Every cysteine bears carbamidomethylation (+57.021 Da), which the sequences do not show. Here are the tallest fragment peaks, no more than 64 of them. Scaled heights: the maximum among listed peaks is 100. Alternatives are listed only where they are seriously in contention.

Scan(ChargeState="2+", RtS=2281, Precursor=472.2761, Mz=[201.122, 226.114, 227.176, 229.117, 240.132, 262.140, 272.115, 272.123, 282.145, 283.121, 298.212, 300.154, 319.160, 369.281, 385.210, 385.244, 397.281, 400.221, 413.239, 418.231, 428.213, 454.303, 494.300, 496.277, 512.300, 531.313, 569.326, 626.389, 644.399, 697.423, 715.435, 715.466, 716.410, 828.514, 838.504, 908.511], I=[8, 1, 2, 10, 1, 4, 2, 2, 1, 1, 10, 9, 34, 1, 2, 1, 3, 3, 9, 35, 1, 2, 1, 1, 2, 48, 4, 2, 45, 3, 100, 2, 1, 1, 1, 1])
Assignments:
* 201.122 = a2
* 227.176 = internal-LL
* 229.117 = b2
* 262.140 = y2
* 272.123 = internal-VGD
* 282.145 = b3-H2O
* 298.212 = internal-LAL
* 300.154 = b3
* 319.160 = y3
* 385.210 = internal-LVGD
* 385.244 = a4
* 397.281 = internal-ALLV
* 400.221 = y4-H2O
* 413.239 = b4
* 418.231 = y4
* 531.313 = y5
* 626.389 = y6-H2O
* 644.399 = y6
* 697.423 = y7-H2O
* 715.435 = y7
* 828.514 = y8
What it could be: {"DLALLVGDK": "99%"}
Molecular formula: C42H74N10O14; Cleavages seen: 7 of 8; Source protein: Isocitrate dehydrogenase [NADP] (CCNA_02607, A0A0H3C9I5); Measured neutral mass: 942.538 Da; Residues whose order the peaks leave open: D8-K9

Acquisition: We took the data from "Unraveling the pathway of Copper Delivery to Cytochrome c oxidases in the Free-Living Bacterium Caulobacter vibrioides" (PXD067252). Organism(s): Caulobacter vibrioides NA1000. The sample: strain: NA1000; material: whole cells. The digestion used trypsin. Instrument = timsTOF Pro.